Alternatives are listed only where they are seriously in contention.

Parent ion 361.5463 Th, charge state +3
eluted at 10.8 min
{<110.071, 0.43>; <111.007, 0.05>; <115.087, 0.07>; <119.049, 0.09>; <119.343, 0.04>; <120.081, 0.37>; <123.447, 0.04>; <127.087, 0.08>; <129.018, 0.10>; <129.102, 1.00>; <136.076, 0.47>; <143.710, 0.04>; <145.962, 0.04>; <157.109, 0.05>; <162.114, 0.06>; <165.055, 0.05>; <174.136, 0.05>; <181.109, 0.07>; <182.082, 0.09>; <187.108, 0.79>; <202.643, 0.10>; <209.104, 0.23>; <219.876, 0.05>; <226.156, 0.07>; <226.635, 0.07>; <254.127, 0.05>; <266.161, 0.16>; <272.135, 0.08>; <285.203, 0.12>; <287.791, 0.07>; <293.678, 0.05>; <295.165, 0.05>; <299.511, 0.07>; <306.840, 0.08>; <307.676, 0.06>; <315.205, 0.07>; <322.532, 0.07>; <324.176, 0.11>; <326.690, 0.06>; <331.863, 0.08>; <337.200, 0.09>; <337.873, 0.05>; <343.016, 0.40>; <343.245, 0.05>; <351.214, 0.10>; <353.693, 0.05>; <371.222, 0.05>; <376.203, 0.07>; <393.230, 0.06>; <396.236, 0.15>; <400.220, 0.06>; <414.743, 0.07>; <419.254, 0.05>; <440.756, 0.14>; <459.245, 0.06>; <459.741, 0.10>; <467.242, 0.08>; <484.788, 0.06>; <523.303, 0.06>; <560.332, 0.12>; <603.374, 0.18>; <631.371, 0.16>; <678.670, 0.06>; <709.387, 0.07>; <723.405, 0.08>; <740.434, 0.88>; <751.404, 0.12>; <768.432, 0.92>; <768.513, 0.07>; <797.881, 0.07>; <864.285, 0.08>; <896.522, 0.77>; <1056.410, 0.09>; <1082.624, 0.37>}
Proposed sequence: RKFQAHKPA [0.98]
Calculated monoisotopic mass: 1081.6145 Da | Intensity explained: 49% | Bonds covered: 5 of 8 | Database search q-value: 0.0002 | Taxon: Homo sapiens | Observed mass: 1081.617 Da | Residues the ladder does not order: R1-K2, F3-Q4, P8-A9
Fragment assignments: 768.432 (b6+), 740.434 (a6+), 187.108 (y2+), 896.522 (b7+), 110.071 (imm. H), 1082.624 (parent+), 120.081 (imm. F), 603.374 (a5+), 631.371 (b5+), 560.332 (b4+), 751.404 (b6-NH3+), 285.203 (b2+), 337.200 (internal-AHK), 226.635 (y4++), 376.203 (b6-NH3++), 315.205 (y3+), 523.303 (y5+), 307.676 (b5-NH3++)

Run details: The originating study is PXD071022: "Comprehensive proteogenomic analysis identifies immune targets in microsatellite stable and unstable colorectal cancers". In terms of species, the sample is from Homo sapiens. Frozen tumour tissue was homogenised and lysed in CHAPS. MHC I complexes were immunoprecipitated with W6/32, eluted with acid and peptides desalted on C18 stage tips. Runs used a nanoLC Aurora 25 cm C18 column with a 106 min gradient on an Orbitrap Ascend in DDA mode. Recorded for this sample: material: primary tumor tissue (colon); clinical group: colorectal adenocarcinoma; extract: HLA class I peptides (W6/32 immunoprecipitation). Measurement was carried out with no protease digestion. The instrument in this experiment was Orbitrap Ascend.